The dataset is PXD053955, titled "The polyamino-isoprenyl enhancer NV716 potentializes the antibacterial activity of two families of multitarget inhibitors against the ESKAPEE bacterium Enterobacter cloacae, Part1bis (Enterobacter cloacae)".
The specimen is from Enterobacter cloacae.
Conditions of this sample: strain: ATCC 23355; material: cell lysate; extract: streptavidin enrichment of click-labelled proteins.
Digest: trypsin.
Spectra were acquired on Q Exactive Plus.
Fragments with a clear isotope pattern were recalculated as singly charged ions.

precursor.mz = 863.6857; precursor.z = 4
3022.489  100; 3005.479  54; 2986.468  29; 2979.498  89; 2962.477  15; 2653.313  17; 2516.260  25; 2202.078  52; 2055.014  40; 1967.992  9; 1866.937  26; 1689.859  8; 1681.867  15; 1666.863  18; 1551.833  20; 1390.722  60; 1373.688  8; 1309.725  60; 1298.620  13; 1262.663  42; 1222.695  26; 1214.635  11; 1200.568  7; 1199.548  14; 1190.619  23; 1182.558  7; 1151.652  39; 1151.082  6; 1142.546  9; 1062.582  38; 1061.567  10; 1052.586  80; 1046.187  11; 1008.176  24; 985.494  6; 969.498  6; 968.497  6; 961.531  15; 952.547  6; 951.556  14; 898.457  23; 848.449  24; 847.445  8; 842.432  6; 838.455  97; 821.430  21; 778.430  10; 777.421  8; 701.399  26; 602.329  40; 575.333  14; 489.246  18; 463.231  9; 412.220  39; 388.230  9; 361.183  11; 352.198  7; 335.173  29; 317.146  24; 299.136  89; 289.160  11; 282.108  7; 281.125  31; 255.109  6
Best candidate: NTTIPTK(+43.01)HSQVFSTAEDNQSAVTIHVIQGER 45% / NTTIPTK(+43.01)HSQVFSTAEDNQSAVTIHVLQGER 45%
The sequence fits with Ile and with Leu.
Fragment ions for the first candidate: [(3022.489, "y27"), (838.455, "y7"), (299.136, "b3-H2O"), (1052.586, "y9"), (1309.725, "y12"), (3005.479, "y27-NH3"), (2202.078, "y20"), (602.329, "y5"), (2055.014, "y19"), (1151.652, "y10"), (412.220, "b4-H2O"), (701.399, "y6"), (1866.937, "y17"), (1222.695, "y11"), (2516.260, "y23"), (317.146, "b3"), (1008.176, "y27^3"), (898.457, "y16^2"), (821.430, "y7-NH3"), (1551.833, "y14"), (489.246, "y4"), (1666.863, "y15"), (2653.313, "y24"), (951.556, "y8"), (1298.620, "b24-H2O^2"), (361.183, "y3"), (1967.992, "y18"), (1142.546, "b21-NH3^2"), (1200.568, "b22^2"), (352.198, "internal-TIH"), (1151.082, "y21^2")]